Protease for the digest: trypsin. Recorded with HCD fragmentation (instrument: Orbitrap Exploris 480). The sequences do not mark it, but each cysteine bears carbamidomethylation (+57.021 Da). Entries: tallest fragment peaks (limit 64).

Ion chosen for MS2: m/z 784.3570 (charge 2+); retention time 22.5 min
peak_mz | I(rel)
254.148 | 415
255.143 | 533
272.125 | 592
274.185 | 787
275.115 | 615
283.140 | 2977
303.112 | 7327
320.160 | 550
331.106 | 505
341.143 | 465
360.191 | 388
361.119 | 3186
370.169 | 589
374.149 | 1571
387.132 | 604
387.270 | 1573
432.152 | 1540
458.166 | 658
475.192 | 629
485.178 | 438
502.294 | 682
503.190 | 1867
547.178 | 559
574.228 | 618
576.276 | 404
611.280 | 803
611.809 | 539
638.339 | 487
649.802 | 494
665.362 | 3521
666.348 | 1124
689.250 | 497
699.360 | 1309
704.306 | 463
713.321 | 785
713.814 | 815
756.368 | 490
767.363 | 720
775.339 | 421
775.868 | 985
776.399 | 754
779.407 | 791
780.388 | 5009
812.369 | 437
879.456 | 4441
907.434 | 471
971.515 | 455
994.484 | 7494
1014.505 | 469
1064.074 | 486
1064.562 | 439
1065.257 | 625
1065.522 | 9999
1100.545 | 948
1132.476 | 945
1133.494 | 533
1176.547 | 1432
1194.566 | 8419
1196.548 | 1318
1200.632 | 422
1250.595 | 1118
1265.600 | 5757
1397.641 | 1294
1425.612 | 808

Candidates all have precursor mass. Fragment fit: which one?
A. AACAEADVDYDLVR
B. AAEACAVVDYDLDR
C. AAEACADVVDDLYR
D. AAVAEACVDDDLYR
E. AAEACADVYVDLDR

A, that is, AACAEADVDYDLVR.

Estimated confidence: near certain
Peak labels: 1065.522 (y9), 1194.566 (y10), 994.484 (y8), 303.112 (b3), 1265.600 (y11), 780.388 (y6), 879.456 (y7), 665.362 (y5), 361.119 (internal CAE), 503.190 (b5), 387.270 (y3), 374.149 (b4), 432.152 (internal ACAE), 1176.547 (y10-H2O), 1425.612 (y12), 274.185 (y2), 713.321 (y12^2), 502.294 (y4), 574.228 (b6), 275.115 (a3), 272.125 (internal AEA), 689.250 (b7), 704.306 (y12-H2O^2), 485.178 (b5-H2O), 775.339 (p-H2O^2)